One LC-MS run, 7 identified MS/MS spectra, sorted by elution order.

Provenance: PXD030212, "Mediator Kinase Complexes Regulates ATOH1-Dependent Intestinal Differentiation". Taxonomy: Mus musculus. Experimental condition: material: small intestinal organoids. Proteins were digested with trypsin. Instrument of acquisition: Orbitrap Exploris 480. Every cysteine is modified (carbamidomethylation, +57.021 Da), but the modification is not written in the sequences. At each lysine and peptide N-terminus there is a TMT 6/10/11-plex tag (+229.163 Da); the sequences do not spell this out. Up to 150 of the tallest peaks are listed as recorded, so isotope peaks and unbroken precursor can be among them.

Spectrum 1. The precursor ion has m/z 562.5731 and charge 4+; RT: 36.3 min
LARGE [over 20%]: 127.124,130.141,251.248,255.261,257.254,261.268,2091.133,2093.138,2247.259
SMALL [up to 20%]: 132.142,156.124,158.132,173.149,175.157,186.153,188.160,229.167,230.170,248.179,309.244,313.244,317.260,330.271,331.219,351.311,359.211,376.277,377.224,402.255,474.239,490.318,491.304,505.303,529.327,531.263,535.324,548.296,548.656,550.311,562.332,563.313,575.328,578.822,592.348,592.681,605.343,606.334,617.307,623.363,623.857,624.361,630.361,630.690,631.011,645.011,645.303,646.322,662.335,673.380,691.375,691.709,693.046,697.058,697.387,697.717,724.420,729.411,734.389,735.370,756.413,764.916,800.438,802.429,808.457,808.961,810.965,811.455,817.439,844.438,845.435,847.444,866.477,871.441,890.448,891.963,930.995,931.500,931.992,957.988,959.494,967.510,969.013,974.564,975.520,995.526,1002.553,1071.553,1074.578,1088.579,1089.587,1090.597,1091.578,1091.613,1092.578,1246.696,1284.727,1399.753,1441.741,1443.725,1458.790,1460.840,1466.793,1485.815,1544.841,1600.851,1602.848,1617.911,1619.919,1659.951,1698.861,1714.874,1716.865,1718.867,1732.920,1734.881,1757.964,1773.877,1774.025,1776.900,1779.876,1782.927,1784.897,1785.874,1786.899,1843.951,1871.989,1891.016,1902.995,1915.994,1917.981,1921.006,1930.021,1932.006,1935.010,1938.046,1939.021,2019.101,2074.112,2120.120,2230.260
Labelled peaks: 376.277: y1, 490.318: y2, 605.343: y3, 734.389: y4, 623.363: y7++, 1774.025: y10, 630.361: y11+++, 359.211: b1, 474.239: b2, 531.263: b3, 645.303: b4, 1002.553: b5, 550.311: b6++, 578.822: b7++, 505.303: b8+++, 1757.964: b10, 1871.989: b11, 331.219: a1, 617.307: a4, 974.564: a5, 2247.259: p, 230.170: intact tag, 127.124: reporter, 130.141: reporter
Hits:
#1 EDGNKPGKEDNK (very likely)

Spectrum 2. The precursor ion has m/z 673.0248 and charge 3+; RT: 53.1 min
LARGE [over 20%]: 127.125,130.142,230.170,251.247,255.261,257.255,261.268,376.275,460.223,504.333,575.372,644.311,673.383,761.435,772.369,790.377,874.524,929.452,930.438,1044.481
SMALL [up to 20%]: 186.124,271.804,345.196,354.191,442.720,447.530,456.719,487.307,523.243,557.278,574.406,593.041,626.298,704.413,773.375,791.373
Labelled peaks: 376.275: y1, 504.333: y2, 575.372: y3, 704.413: y4, 761.435: y5, 874.524: y6, 345.196: b1, 460.223: b2, 557.278: b3, 644.311: b4, 772.369: b5, 930.438: b7, 1044.481: b8, 626.298: b4-H2O, 230.170: intact tag, 127.125: reporter, 130.142: reporter, 773.375: b5 isotope
Hits:
#1 DDPSQSANVLGEAQK (near certain)

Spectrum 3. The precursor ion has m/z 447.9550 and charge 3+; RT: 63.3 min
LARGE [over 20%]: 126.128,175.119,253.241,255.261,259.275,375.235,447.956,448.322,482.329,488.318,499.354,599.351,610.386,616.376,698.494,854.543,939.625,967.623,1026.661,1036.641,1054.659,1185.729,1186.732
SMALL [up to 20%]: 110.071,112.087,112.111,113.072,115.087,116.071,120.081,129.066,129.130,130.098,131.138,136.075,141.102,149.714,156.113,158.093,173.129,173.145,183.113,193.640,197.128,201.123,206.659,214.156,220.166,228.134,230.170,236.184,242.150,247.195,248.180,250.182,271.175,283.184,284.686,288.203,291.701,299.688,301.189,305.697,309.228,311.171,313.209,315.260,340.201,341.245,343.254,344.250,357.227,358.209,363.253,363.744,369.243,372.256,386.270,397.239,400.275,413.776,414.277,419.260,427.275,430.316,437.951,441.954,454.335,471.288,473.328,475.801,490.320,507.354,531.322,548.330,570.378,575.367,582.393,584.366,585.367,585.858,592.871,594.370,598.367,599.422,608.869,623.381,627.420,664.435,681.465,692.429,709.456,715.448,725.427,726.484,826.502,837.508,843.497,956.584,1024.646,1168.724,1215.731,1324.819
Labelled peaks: 175.119: y1, 288.203: y2, 375.235: y3, 488.318: y4, 616.376: y5, 715.448: y6, 843.497: y7, 956.584: y8, 386.270: b1, 193.640: b1++, 499.354: b2, 250.182: b2++, 627.420: b3, 726.484: b4, 363.744: b4++, 854.543: b5, 967.623: b6, 1054.659: b7, 584.366: b8++, 158.093: y1-NH3, 271.175: y2-NH3, 357.227: y3-H2O, 358.209: y3-NH3, 471.288: y4-NH3, 598.367: y5-H2O, 599.351: y5-NH3, 299.688: y5-H2O++, 482.329: b2-NH3, 610.386: b3-NH3, 305.697: b3-NH3++, 709.456: b4-NH3, 837.508: b5-NH3, 419.260: b5-NH3++, 475.801: b6-NH3++, 1036.641: b7-H2O, 575.367: b8-H2O++, 599.422: a3, 939.625: a6, 1026.661: a7, 441.954: p-H2O+++, 447.956: p+++, 173.129: int. LS-CO, 183.113: int. LS-H2O, 201.123: int. LS, 214.156: int. LQ-CO, 228.134: int. QV, 242.150: int. LQ, 112.087: imm(R-NH3), 230.170: intact tag, 126.128: reporter, 129.130: reporter, 131.138: reporter
Hits:
#1 RLQVQLSIR (near certain)

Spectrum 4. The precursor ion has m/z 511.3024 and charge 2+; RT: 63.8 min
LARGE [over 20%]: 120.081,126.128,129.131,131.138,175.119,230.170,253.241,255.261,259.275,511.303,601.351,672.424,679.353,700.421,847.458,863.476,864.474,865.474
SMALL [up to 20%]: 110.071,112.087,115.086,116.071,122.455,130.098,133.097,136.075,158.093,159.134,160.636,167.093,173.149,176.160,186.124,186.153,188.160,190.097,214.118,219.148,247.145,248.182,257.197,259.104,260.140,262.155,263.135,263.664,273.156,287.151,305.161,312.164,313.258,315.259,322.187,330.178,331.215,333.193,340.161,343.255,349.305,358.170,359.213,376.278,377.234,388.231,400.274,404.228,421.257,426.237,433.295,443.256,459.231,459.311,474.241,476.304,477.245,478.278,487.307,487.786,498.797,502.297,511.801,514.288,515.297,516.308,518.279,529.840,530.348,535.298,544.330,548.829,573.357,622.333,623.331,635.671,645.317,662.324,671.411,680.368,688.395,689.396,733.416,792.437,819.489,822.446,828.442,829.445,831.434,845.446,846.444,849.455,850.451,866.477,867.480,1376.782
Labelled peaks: 175.119: y1, 322.187: y2, 421.257: y3, 478.278: y4, 535.298: y5, 622.333: y6, 679.353: y7, 343.255: b1, 400.274: b2, 487.307: b3, 544.330: b4, 601.351: b5, 700.421: b6, 158.093: y1-NH3, 305.161: y2-NH3, 404.228: y3-NH3, 662.324: y7-NH3, 315.259: a1, 459.311: a3, 573.357: a5, 672.424: a6, 502.297: p-H2O++, 511.303: p++, 214.118: int. GGV, 259.104: int. GSGG, 112.087: imm(R-NH3), 120.081: imm(F), 230.170: intact tag, 126.128: reporter, 129.131: reporter, 131.138: reporter, 511.801: p++ isotope, 623.331: y6 isotope
Hits:
#1 IGSGGVFR (near certain)

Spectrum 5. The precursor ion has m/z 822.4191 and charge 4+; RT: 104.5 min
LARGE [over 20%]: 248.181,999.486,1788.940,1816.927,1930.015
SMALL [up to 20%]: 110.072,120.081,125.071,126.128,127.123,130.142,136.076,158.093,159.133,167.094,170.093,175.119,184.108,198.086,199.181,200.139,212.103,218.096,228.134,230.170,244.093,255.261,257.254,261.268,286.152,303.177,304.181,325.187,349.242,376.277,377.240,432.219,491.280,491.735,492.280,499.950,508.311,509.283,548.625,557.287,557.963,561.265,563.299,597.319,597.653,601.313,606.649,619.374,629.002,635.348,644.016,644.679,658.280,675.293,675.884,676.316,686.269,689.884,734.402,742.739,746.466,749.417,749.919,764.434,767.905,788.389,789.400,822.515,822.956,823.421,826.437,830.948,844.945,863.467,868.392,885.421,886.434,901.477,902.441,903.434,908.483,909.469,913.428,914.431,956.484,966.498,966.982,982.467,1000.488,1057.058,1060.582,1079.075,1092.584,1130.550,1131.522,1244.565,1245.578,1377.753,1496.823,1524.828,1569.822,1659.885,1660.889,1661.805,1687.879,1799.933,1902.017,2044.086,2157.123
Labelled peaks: 175.119: y1, 303.177: y2, 432.219: y3, 561.265: y4, 675.293: y5, 788.389: y6, 902.441: y7, 999.486: y8, 1244.565: y10, 377.240: b1, 491.280: b2, 1377.753: b8, 1524.828: b9, 1687.879: b10, 1816.927: b11, 1930.015: b12, 2157.123: b14, 1079.075: b14++, 158.093: y1-NH3, 286.152: y2-NH3, 658.280: y5-NH3, 885.421: y7-NH3, 982.467: y8-NH3, 491.735: y8-NH3++, 349.242: a1, 1496.823: a9, 1659.885: a10, 1788.940: a11, 1902.017: a12, 184.108: int. PN-CO, 200.139: int. LN-CO, 212.103: int. PN, 228.134: int. LN, 244.093: int. DQ, 325.187: int. PNL, 120.081: imm(F), 136.076: imm(Y), 230.170: intact tag, 126.128: reporter, 127.123: reporter, 130.142: reporter, 304.181: y2 isotope, 492.280: b2 isotope, 1000.488: y8 isotope, 1245.578: y10 isotope, 1660.889: a10 isotope
Hits:
#1 FNKDQQSAFYEILNMPNLNEEQR (near certain)

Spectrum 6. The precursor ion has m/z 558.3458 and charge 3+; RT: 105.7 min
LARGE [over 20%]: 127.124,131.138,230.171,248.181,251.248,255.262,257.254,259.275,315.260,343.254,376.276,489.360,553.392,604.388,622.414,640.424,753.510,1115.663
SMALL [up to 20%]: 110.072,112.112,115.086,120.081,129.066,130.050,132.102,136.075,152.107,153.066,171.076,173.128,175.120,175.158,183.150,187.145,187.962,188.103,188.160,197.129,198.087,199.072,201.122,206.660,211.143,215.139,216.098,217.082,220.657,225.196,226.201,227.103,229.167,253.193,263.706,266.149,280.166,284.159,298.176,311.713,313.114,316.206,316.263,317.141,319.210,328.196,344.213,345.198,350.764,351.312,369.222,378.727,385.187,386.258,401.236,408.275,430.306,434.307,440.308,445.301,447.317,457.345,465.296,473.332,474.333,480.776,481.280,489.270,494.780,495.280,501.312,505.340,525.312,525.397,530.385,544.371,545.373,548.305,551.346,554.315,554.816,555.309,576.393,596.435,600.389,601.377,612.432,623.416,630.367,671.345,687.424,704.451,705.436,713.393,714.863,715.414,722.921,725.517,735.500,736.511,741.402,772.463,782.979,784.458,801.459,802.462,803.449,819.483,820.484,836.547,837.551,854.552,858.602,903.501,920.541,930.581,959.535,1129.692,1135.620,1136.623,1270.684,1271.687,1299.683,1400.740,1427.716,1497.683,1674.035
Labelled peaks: 376.276: y1, 489.360: y2, 604.388: y3, 705.436: y4, 819.483: y5, 343.254: b1, 440.308: b2, 553.392: b3, 640.424: b4, 753.510: b5, 854.552: b6, 687.424: y4-H2O, 344.213: y4-H2O++, 801.459: y5-H2O, 401.236: y5-H2O++, 903.501: y6-NH3, 622.414: b4-H2O, 735.500: b5-H2O, 836.547: b6-H2O, 315.260: a1, 525.397: a3, 612.432: a4, 725.517: a5, 173.128: int. IS-CO, 183.150: int. PI-CO, 187.145: int. LT-CO, 188.103: int. TN-CO, 197.129: int. LT-H2O, 198.087: int. TN-H2O, 199.072: int. TD-H2O, 201.122: int. IS, 211.143: int. PI, 215.139: int. LT, 216.098: int. TN, 217.082: int. TD, 280.166: int. PIS-H2O, 298.176: int. PIS, 230.171: intact tag, 127.124: reporter, 131.138: reporter, 316.263: a1 isotope, 623.416: b4-H2O isotope, 802.462: y5-H2O isotope, 820.484: y5 isotope, 837.551: b6-H2O isotope
Hits:
#1 LPISLTNTDLK (near certain)

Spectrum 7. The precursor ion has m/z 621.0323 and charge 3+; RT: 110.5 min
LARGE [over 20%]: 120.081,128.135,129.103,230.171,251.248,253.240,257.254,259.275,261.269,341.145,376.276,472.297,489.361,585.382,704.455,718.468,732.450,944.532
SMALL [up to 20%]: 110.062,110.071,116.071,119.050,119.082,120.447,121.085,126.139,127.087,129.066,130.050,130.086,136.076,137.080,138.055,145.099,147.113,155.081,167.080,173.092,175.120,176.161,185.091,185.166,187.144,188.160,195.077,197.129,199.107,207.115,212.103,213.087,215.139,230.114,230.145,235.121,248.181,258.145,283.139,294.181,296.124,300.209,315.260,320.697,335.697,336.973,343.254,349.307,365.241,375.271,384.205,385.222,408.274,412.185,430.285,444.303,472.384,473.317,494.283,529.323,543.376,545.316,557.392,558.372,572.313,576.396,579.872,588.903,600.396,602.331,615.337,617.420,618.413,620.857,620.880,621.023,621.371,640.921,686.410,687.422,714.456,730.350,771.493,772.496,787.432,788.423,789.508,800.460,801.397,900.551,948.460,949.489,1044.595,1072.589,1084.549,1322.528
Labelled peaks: 376.276: y1, 489.361: y2, 617.420: y3, 718.468: y4, 789.508: y5, 343.254: b1, 472.297: b2, 585.382: b3, 732.450: b4, 944.532: b6, 1072.589: b7, 600.396: y3-NH3, 771.493: y5-H2O, 315.260: a1, 444.303: a2, 557.392: a3, 704.455: a4, 1044.595: a7, 145.099: int. AT-CO, 155.081: int. AT-H2O, 173.092: int. AT, 185.091: int. PD-CO, 212.103: int. TQ-H2O, 213.087: int. PD, 230.114: int. TQ, 341.145: int. PDQ, 412.185: int. PDQA, 120.081: imm(F), 230.171: intact tag, 128.135: reporter, 121.085: imm(F) isotope, 772.496: y5-H2O isotope
Hits:
#1 LELFPDQATQLK (near certain)